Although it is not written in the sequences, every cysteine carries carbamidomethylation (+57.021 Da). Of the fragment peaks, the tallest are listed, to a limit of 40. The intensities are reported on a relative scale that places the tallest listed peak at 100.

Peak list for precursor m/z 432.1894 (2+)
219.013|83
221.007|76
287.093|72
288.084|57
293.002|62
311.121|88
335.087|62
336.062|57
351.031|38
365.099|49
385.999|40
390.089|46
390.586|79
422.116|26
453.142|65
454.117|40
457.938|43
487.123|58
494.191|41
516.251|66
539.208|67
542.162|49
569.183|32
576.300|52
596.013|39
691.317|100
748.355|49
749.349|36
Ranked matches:
#1 DGDACAVR, very likely, 90%
Modified residues: only the fixed ones
Formula: C32H54N12O14S
Precursor mass error: +4.5 ppm
From protein: Response regulatory domain-containing protein (CA606_19165, A0A290MRA0)
Residues: 84-91
Protein's organism: Caulobacter vibrioides
Precursor neutral mass: 862.364 Da
Order taken from the database: A4-R8
Peak identities:
m/z 288.084: b3
m/z 576.300: y5
m/z 691.317: y6
m/z 748.355: y7

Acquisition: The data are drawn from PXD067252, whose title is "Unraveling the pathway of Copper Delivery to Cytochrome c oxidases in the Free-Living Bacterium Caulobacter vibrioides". Source species: Caulobacter vibrioides NA1000. The sample: strain: NA1000; material: whole cells. Cleaved with trypsin. Instrument: timsTOF Pro.